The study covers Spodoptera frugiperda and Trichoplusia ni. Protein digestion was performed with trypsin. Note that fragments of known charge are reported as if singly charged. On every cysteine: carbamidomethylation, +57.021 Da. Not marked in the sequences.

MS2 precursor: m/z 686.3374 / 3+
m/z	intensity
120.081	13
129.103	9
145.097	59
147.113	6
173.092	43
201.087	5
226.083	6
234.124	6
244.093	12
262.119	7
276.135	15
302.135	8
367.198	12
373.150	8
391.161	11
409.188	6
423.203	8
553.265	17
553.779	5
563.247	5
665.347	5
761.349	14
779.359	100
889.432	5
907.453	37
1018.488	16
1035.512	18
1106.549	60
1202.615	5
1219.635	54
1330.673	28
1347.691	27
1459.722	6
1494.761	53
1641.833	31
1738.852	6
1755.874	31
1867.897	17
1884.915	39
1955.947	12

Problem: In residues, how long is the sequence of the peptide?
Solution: 18 residues long.

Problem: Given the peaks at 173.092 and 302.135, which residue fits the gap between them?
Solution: Peak-to-peak difference 129.043; matches glutamate (E), residue mass 129.043.

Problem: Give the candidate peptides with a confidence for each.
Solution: TAENFFQLAQKPEGEGYK
Confidence in the match: near certain

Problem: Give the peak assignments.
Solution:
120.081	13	imm F
129.103	9	y1-H2O
145.097	59	a2
147.113	6	y1
173.092	43	b2
201.087	5	int(AE)
226.083	6	int(EN-H2O)
234.124	6	int(NF-CO)
244.093	12	int(EN)
262.119	7	int(NF)
276.135	15	int(FQ)
302.135	8	b3
367.198	12	y3
373.150	8	int(ENF-H2O)
391.161	11	int(ENF)
409.188	6	int(NFF)
423.203	8	int(FFQ)
553.265	17	y5
553.779	5	y10++
563.247	5	b5
665.347	5	y12-H2O++
761.349	14	y7-H2O
779.359	100	y7
889.432	5	?
907.453	37	y8
1018.488	16	y9-NH3
1035.512	18	y9
1106.549	60	y10
1202.615	5	y11-NH3
1219.635	54	y11
1330.673	28	y12-NH3
1347.691	27	y12
1459.722	6	?
1494.761	53	y13
1641.833	31	y14
1738.852	6	y15-NH3
1755.874	31	y15
1867.897	17	y16-NH3
1884.915	39	y16
1955.947	12	y17

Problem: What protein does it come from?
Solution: Peptidyl-prolyl cis-trans isomerase (LOC113507560, A0A7E5X1C1, Trichoplusia ni), residues 58 to 75.

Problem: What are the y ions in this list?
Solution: y1, y3, y5, y7, y8, y9, y10, y11, y12, y13, y14, y15, y16 and y17.